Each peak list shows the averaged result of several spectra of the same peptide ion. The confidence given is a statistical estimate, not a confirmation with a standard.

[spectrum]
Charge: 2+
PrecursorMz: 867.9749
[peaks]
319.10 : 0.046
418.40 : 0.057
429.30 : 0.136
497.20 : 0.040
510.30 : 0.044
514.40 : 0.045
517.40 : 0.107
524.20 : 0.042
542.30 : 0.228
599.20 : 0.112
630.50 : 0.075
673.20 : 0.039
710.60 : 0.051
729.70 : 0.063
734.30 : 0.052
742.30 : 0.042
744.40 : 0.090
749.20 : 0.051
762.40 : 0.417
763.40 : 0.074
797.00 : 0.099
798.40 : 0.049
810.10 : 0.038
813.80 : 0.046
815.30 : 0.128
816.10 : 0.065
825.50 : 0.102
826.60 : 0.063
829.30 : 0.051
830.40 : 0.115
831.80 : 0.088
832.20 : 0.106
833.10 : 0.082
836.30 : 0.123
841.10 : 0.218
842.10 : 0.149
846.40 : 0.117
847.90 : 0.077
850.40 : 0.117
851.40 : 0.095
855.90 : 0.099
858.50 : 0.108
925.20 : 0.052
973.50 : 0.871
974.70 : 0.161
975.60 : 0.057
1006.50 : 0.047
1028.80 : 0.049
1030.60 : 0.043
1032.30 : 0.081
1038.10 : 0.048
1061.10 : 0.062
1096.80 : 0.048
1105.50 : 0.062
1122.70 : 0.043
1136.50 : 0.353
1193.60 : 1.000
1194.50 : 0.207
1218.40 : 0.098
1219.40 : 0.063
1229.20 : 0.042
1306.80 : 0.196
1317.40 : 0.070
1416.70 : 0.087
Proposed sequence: DAELIGYPFVIVVGSR (high)
Calculated mass: 1733.9352 Da
Source protein: Probable proline--tRNA ligase, mitochondrial (SPBC24C6.03, O74765)
Residues: 376-391
Taxon: Schizosaccharomyces pombe
Residues whose order the peaks leave open: D1-E3, P8-F9, G14-R16
Fragment annotation: 319.10: y3 | 418.40: y4 | 429.30: b4 | 514.40: a5 | 517.40: y5 | 524.20: b5-H2O | 542.30: b5 | 599.20: b6 | 630.50: y6 | 710.60: y13 2+ | 734.30: a7 | 744.40: b7-H2O | 762.40: b7 | 763.40: b7 M+1 | 858.50: y8-H2O | 973.50: y9 | 1006.50: b9 | 1105.50: b10 | 1136.50: y10 | 1193.60: y11 | 1194.50: y11 M+1 | 1218.40: b11 | 1219.40: b11 M+1 | 1306.80: y12 | 1416.70: b13

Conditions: The sample originates from Schizosaccharomyces pombe. Fragment ions were generated by CID. Fragments were measured at unit resolution, so match them within 0.5 m/z.